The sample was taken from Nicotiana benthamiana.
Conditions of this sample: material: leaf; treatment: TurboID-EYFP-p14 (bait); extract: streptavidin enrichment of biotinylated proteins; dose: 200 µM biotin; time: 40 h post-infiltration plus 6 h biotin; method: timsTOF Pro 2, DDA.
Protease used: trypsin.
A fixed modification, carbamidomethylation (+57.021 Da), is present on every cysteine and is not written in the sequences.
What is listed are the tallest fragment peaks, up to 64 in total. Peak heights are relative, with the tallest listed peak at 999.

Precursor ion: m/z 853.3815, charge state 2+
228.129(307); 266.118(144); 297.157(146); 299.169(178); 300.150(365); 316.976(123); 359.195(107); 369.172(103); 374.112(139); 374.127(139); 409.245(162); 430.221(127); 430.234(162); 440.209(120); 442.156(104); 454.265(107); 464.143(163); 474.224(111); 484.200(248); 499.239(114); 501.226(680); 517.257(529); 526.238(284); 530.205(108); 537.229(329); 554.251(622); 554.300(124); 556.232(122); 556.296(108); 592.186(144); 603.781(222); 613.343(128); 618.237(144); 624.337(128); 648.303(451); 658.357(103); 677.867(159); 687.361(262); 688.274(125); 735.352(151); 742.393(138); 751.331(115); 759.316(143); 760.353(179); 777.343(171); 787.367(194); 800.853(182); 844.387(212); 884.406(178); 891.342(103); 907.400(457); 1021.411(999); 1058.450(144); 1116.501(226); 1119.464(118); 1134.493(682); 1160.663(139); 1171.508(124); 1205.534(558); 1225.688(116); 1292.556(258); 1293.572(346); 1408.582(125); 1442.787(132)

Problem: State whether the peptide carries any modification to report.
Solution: None to report.

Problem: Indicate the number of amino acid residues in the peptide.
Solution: It contains 16 residues.

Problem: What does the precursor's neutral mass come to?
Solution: Neutral mass: 1704.748 Da; formula: (m/z − 1.00728) × 2.

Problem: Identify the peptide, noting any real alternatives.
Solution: DALNSALDEEMSADPK [almost certain]

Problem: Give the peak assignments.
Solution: y9+ = 1021.411, y10+ = 1134.493, b5+ = 501.226, b6-H2O+ = 554.251, y11+ = 1205.534, y5+ = 517.257, y6+ = 648.303, b3+ = 300.150, y12+ = 1292.556, b5-NH3+ = 484.200, y10-H2O+ = 1116.501, precursor-H2O++ = 844.387, y15-NH3++ = 787.367, y14++ = 760.353, int ALN = 299.169, y7+ = 777.343, y4+ = 430.234, b10+ = 1058.450, b11-H2O+ = 1171.508, y14-H2O++ = 751.331, y3+ = 359.195

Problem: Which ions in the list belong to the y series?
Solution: y3, y4, y5, y6, y7, y9, y10, y11, y12 and y14.

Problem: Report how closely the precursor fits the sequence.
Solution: Calculation gives m/z 853.3829, hence an error of -1.6 ppm.

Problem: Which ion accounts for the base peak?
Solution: m/z 1021.411 is assigned as y9+, that is, the last 9 residues (DEEMSADPK), charge 1+.